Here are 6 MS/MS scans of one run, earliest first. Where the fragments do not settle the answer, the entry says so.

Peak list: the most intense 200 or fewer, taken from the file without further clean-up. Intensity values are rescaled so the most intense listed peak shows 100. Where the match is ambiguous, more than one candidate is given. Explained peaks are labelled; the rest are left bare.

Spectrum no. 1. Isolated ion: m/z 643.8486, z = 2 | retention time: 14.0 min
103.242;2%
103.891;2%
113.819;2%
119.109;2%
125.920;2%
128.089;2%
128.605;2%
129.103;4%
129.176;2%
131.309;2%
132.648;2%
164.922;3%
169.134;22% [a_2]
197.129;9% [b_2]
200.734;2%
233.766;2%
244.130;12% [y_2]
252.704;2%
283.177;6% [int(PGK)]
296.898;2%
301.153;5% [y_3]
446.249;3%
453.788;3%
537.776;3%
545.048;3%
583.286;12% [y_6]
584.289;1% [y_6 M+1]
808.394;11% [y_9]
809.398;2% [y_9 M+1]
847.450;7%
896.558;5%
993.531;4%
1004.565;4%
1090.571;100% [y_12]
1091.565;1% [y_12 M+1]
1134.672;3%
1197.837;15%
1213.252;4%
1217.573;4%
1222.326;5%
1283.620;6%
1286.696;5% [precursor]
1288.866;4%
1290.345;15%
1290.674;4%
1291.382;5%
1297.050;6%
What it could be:
* PVPGKPGAPGQGPQ - fairly confident

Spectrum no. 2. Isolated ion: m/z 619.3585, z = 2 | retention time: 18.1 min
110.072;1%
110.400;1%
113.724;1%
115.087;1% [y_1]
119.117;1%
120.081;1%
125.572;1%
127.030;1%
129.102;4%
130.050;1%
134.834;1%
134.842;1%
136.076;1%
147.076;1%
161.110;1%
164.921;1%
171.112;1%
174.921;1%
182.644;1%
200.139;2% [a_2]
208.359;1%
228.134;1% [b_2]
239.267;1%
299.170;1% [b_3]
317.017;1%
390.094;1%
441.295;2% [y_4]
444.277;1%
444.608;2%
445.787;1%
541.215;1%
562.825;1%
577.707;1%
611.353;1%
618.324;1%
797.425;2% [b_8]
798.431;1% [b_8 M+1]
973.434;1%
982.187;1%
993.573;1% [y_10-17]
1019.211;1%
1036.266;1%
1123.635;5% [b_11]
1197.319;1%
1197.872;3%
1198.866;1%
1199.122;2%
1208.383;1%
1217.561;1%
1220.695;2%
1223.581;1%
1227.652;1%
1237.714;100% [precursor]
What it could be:
* NIAIGRGDGLRP-[Amidated] - fairly confident

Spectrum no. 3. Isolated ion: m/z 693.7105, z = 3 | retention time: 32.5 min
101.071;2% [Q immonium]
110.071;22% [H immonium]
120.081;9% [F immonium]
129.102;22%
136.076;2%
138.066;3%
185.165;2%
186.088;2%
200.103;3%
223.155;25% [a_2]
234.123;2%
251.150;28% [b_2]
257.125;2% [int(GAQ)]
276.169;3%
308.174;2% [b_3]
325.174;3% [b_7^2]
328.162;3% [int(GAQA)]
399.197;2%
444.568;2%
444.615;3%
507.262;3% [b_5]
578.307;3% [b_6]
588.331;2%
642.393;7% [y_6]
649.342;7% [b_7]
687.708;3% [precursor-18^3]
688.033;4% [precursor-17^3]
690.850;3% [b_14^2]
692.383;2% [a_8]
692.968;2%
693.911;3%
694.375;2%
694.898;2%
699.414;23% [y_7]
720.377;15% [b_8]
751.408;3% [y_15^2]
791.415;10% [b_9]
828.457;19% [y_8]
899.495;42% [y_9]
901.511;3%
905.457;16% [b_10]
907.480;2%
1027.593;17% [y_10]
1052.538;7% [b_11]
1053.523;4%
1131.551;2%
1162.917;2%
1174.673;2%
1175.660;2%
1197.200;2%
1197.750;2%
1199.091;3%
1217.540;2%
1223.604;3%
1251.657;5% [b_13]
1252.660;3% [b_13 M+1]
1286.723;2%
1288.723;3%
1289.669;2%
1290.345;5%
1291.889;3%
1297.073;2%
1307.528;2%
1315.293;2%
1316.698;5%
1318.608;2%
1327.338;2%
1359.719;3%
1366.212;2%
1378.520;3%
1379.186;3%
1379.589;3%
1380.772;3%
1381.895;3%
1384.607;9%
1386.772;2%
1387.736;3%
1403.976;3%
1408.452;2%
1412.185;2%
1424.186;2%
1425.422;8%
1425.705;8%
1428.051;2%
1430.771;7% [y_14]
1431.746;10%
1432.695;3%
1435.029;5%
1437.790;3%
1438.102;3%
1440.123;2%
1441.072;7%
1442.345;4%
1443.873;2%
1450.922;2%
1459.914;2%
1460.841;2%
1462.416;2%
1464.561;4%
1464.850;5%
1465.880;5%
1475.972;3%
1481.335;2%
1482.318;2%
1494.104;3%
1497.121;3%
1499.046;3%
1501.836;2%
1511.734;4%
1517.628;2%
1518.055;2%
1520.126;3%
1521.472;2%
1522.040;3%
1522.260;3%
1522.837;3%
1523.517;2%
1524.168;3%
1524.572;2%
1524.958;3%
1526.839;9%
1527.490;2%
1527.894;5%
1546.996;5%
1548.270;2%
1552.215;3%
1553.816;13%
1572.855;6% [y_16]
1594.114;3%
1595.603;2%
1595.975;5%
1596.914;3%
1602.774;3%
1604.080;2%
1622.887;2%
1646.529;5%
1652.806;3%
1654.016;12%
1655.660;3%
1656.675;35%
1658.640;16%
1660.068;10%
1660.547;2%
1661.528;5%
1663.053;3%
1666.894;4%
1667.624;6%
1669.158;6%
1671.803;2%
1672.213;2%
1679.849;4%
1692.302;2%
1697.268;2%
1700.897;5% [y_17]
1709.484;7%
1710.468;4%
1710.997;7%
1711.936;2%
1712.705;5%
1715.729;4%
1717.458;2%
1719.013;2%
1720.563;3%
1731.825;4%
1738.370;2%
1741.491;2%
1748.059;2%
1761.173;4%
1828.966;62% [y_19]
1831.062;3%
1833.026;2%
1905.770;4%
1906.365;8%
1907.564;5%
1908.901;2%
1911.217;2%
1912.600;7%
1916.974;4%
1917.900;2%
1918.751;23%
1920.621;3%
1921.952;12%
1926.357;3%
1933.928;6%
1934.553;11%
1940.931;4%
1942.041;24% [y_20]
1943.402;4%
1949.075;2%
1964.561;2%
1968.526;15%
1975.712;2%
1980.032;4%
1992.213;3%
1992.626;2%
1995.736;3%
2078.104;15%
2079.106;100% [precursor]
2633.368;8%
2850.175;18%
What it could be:
* HLGAQAAAANFKAEGPLSRAV - confident

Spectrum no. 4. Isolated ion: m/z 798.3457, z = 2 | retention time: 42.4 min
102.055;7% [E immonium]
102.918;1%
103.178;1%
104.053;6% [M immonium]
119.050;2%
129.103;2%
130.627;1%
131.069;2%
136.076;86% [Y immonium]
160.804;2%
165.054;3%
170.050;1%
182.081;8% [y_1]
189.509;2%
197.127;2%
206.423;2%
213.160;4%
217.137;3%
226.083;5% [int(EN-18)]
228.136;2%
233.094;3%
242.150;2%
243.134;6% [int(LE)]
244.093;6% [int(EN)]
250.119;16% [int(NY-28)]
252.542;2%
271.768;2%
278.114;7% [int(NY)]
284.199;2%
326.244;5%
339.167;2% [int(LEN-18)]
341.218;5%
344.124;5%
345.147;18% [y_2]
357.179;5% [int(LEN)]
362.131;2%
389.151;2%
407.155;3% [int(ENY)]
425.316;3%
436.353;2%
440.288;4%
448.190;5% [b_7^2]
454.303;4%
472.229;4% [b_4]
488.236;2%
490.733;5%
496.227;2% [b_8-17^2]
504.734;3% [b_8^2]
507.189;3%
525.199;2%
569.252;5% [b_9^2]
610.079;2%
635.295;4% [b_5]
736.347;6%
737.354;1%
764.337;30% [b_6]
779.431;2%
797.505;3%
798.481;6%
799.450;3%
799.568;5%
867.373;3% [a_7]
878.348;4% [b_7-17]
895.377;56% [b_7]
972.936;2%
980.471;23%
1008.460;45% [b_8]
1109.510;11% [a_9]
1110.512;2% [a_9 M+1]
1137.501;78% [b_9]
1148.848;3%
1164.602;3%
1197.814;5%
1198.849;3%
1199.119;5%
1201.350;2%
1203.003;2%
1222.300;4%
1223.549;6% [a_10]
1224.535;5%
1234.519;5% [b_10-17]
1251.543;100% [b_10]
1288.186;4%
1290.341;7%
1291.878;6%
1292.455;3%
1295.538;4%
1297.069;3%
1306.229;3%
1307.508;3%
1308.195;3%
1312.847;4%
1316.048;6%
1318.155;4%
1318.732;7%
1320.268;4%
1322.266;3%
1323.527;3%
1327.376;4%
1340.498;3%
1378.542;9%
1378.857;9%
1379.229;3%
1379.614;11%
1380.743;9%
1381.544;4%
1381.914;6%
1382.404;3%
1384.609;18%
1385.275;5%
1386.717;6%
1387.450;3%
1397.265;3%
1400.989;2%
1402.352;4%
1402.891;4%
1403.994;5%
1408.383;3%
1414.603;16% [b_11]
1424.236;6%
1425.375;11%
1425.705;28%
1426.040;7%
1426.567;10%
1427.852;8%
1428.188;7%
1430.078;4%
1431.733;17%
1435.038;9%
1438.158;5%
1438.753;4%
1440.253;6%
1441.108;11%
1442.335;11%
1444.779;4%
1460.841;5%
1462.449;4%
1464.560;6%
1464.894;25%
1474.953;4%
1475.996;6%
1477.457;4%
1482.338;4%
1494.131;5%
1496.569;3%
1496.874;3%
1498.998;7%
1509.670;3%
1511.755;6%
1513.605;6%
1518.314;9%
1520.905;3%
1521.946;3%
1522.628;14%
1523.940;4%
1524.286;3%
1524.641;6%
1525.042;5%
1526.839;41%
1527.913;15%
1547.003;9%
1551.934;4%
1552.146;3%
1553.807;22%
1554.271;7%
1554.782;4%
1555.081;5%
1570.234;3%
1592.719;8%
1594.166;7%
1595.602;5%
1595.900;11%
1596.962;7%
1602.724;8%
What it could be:
* SNNRYEMLENYY - fairly confident

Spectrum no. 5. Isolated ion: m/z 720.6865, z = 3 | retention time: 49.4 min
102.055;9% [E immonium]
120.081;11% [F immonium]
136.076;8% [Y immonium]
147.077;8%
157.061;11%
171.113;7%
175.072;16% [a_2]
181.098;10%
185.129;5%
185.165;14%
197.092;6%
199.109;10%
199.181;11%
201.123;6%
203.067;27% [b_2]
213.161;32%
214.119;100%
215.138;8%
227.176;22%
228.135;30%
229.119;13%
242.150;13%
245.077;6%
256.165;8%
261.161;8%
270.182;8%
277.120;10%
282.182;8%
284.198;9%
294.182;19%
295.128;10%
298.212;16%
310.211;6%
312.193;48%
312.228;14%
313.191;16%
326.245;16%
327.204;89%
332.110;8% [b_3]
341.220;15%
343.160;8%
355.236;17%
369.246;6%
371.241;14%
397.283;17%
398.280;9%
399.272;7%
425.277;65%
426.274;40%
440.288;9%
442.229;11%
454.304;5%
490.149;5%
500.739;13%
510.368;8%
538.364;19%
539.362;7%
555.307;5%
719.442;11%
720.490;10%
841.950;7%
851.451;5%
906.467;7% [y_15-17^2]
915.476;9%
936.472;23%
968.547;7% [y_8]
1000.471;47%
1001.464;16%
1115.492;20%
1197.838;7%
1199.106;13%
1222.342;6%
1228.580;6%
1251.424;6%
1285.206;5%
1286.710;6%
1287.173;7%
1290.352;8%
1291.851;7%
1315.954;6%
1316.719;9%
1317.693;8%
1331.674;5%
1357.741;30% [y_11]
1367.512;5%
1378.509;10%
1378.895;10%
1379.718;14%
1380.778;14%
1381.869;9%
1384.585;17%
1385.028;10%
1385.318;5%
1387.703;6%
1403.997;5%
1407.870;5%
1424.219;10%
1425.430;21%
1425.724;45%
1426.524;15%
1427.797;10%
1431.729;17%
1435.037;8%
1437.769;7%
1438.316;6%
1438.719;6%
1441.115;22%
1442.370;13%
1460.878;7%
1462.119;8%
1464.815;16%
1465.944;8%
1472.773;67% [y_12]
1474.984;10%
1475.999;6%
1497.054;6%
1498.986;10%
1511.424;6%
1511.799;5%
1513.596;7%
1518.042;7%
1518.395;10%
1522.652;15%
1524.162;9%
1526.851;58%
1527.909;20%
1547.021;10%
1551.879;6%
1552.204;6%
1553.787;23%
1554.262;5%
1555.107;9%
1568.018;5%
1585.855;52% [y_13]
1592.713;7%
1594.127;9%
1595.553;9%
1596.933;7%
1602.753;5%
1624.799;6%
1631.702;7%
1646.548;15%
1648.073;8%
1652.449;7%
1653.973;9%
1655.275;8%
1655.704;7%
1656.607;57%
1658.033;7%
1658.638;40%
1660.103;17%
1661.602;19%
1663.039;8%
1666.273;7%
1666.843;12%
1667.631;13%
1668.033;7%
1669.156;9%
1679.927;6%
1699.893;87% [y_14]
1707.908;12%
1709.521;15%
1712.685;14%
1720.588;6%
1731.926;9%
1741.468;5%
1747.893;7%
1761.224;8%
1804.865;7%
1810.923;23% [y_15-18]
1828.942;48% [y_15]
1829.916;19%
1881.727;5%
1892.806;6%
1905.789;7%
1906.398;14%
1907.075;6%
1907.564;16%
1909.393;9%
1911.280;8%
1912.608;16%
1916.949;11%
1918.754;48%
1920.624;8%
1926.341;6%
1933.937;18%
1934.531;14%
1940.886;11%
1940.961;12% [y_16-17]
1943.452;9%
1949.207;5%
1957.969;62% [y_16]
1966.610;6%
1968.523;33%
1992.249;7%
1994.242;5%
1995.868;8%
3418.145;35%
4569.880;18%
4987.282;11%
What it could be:
* SDEENLDFLEKRARYGFA - leaning

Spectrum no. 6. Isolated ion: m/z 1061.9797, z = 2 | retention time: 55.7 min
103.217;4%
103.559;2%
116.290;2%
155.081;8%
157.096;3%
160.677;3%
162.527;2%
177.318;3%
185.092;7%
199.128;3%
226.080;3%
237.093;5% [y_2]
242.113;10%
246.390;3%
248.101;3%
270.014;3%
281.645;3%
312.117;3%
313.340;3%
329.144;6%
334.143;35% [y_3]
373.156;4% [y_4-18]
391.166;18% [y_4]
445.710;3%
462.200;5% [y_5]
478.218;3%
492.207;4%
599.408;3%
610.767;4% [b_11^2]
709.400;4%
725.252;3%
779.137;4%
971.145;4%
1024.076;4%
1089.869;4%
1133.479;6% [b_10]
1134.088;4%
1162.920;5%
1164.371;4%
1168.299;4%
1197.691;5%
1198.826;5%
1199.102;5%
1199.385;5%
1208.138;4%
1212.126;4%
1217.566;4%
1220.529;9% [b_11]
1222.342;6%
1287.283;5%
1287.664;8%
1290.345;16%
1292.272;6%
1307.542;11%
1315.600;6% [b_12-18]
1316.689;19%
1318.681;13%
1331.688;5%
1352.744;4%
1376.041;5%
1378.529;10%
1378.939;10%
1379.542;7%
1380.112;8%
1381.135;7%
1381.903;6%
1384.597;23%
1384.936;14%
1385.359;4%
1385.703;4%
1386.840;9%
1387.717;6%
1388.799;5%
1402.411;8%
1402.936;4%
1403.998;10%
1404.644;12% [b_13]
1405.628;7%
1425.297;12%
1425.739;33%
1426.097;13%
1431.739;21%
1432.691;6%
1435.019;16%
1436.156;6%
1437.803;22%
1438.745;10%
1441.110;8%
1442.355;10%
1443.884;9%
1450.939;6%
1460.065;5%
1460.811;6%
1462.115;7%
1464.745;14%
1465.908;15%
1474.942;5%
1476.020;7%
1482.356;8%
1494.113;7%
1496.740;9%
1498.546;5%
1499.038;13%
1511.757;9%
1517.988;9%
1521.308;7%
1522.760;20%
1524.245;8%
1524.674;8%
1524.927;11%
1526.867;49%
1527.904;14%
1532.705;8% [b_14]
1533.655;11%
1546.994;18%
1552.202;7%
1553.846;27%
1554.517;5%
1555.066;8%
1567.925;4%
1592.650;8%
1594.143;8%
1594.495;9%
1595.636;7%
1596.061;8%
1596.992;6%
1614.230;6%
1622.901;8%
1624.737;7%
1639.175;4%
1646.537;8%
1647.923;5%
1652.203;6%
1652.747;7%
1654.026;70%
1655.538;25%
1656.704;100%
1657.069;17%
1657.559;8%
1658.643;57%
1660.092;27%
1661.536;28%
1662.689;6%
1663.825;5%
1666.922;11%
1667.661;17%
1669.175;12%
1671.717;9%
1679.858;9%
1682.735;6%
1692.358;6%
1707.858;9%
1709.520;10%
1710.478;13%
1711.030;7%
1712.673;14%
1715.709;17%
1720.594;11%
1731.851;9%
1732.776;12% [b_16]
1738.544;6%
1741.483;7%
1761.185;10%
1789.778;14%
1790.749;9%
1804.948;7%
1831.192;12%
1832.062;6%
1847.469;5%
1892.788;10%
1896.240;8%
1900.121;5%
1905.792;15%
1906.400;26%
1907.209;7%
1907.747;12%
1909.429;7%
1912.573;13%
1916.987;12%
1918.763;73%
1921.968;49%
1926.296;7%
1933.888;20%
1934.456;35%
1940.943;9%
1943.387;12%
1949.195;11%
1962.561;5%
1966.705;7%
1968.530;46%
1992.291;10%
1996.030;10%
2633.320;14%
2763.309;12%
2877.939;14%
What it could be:
* SSAPVHYFEDSIAQEAGPSM - leaning

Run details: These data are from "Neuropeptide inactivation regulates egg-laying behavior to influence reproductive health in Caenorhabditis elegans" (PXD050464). Organism: Caenorhabditis elegans. Day 2 adult hermaphrodites homogenized in methanol/water/acetic acid, sonicated, hexane delipidated, G-10 size exclusion (>700 Da), C18 desalted; nanoLC C18 gradient on Q Exactive Plus, data-dependent Top10 HCD. Conditions of this sample: material: whole worms (adult hermaphrodites); time: day 2 adult; extract: acidified methanol, hexane delipidated, size-exclusion >700 Da, C18 desalted (endogenous peptides). No protease was added before measurement.